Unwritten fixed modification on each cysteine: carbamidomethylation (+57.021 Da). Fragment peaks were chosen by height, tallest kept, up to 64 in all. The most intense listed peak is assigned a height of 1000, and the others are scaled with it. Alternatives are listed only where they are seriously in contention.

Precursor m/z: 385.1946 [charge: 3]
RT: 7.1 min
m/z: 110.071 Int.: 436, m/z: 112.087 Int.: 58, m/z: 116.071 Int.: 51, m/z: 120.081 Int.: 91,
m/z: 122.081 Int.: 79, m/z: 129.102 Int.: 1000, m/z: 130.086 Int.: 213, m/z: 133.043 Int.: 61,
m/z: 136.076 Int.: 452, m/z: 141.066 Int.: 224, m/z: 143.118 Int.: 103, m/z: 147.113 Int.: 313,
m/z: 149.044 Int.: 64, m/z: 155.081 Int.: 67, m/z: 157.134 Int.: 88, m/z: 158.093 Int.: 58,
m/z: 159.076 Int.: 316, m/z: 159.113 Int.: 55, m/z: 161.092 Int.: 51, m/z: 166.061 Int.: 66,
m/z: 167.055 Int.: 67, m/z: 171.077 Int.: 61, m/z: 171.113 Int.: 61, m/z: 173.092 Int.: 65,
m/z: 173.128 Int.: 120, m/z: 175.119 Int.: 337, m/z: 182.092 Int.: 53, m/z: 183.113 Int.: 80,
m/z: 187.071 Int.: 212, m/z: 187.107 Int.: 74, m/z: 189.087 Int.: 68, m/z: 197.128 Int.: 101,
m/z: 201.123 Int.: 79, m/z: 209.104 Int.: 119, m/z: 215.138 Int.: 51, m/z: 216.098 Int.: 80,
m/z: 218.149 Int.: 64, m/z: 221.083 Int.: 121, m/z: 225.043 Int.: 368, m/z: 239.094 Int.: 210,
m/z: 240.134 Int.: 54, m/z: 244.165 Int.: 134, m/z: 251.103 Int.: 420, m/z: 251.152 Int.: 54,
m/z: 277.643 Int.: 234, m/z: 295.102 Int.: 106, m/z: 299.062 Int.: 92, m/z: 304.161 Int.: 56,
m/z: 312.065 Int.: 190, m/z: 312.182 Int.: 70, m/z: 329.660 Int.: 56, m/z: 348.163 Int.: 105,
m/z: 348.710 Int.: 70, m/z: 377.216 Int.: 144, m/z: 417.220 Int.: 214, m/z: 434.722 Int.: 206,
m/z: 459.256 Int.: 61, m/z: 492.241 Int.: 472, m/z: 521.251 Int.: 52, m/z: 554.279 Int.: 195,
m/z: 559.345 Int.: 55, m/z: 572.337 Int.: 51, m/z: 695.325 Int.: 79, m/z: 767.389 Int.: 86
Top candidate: GEVTGGVHGANR
Probability correct: 0.99
Could also be: -
PTMs: none
Calculated mass: 1152.5636 Da
Error: -1.4 ppm
Share of listed intensity explained: 26%
Bond coverage: 6 of 11
Cleavage: one end was not made by the enzyme
Ions assigned:
m/z 110.071: imm(H)
m/z 112.087: imm(R-NH3)
m/z 158.093: y1-NH3
m/z 159.076: a2
m/z 175.119: y1
m/z 187.071: b2
m/z 216.098: internal TGG
m/z 277.643: y5²⁺
m/z 417.220: y4
m/z 434.722: y9²⁺
m/z 554.279: y5
m/z 767.389: y8

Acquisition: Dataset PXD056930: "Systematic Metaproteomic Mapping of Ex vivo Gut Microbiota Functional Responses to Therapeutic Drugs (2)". Conditions of this sample: organism: human gut metagenome; material: feces (ex vivo cultured gut microbiota). The peptides come from proteins digested with trypsin. Instrument: Orbitrap Exploris 480, HCD.